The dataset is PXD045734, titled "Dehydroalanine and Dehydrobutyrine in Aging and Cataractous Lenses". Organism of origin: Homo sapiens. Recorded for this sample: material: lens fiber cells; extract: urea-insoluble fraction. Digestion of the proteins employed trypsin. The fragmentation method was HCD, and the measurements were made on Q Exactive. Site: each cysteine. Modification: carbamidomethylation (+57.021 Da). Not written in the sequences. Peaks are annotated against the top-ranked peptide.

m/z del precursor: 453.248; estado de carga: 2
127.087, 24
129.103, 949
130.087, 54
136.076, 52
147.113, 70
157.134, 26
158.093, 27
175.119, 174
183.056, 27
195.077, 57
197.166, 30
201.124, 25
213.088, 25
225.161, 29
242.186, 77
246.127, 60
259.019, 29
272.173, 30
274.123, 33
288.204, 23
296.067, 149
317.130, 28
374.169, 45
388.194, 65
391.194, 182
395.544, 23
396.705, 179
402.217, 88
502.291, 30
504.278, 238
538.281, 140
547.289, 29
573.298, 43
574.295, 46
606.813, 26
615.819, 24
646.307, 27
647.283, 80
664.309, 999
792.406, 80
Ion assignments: 175.119 (y1+ +R) | 288.204 (y2+ +I) | 504.278 (y4+ +TD) | 664.309 (y5+ +C) | 242.186 (b2+ +KI) | 402.217 (b3+ +C) | 158.093 (y1-NH3+) | 647.283 (y5-NH3+) | 225.161 (b2-NH3+) | 246.127 (int(IC-CO)) | 274.123 (int(IC))
Ranking:
1. KICTDIR (0.80)
2. IKCTDIR (0.15)